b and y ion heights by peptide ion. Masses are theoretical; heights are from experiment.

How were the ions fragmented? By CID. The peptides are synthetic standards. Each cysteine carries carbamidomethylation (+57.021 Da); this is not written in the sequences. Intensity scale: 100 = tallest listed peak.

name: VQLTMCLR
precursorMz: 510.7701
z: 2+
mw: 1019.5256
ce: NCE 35
mz: [175.119, 228.134, 288.203, 341.218, 397.207, 442.266, 448.234, 461.236, 573.307, 579.274, 680.322, 793.406, 846.421]
abundance: [1, 37, 2, 16, 2, 5, 7, 8, 2, 10, 39, 100, 2]
ion: ["y1+", "b2+", "y2+", "b3+", "y6++", "b4+", "y3+", "y7++", "b5+", "y4+", "y5+", "y6+", "b7+"]

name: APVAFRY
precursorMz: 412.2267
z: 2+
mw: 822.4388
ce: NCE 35
mz: [169.097, 182.081, 268.166, 321.690, 328.182, 338.182, 339.203, 376.708, 485.251, 486.271, 556.288, 642.372, 655.356, 752.409]
abundance: [19, 5, 16, 7, 13, 3, 12, 100, 29, 9, 53, 4, 43, 2]
ion: ["b2+", "y1+", "b3+", "b6++", "y5++", "y2+", "b4+", "y6++", "y3+", "b5+", "y4+", "b6+", "y5+", "y6+"]

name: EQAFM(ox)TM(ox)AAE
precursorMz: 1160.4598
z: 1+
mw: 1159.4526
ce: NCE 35
mz: [437.170, 538.218, 623.249, 685.253, 724.297, 832.322, 871.332, 903.359, 942.370, 1013.407]
abundance: [2, 14, 6, 29, 8, 27, 20, 21, 39, 100]
ion: ["y4+", "y5+", "b5+", "y6+", "b6+", "y7+", "b7+", "y8+", "b8+", "b9+"]

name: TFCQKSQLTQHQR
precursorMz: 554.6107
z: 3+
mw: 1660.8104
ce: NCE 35
mz: [175.119, 220.622, 249.123, 284.651, 303.178, 335.175, 391.717, 409.154, 440.236, 455.746, 497.245, 499.262, 537.213, 547.769, 563.310, 568.295, 627.339, 665.308, 669.343, 680.327, 707.354, 744.357, 752.340, 780.889, 782.427, 880.398, 910.485, 993.482, 997.517]
abundance: [2, 29, 8, 1, 6, 3, 4, 2, 15, 3, 4, 9, 18, 2, 4, 11, 12, 1, 16, 6, 100, 4, 2, 6, 6, 3, 1, 2, 2]
ion: ["y1+", "y3++", "b2+", "y4++", "y2+", "y5++", "y6++", "b3+", "y3+", "y7++", "b8++", "y8++", "b4+", "b9++", "y9++", "y4+", "y10++", "b5+", "y5+", "b11++", "y11++", "b12++", "b6+", "y12++", "y6+", "b7+", "y7+", "b8+", "y8+"]

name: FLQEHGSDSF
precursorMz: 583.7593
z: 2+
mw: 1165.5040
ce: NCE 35
mz: [166.086, 253.118, 261.160, 325.132, 356.674, 368.145, 389.218, 400.190, 455.177, 457.704, 501.220, 510.225, 512.199, 518.261, 649.258, 655.320, 712.341, 778.300, 799.373, 906.359, 914.400, 1001.432]
abundance: [15, 15, 30, 5, 8, 10, 25, 5, 27, 52, 50, 8, 88, 27, 20, 22, 25, 43, 30, 85, 100, 90]
ion: ["y1+", "y2+", "b2+", "y6++", "b6++", "y3+", "b3+", "b7++", "y4+", "b8++", "b9++", "y9++", "y5+", "b4+", "y6+", "b5+", "b6+", "y7+", "b7+", "y8+", "b8+", "b9+"]

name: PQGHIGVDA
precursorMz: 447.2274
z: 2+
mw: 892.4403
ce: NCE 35
mz: [205.082, 226.119, 295.656, 304.150, 345.190, 361.172, 402.704, 420.199, 474.256, 533.283, 590.305, 668.336, 689.373, 796.395]
abundance: [17, 5, 8, 2, 19, 6, 100, 12, 7, 21, 7, 9, 16, 2]
ion: ["y2+", "b2+", "b6++", "y3+", "b7++", "y4+", "b8++", "b4+", "y5+", "b5+", "b6+", "y7+", "b7+", "y8+"]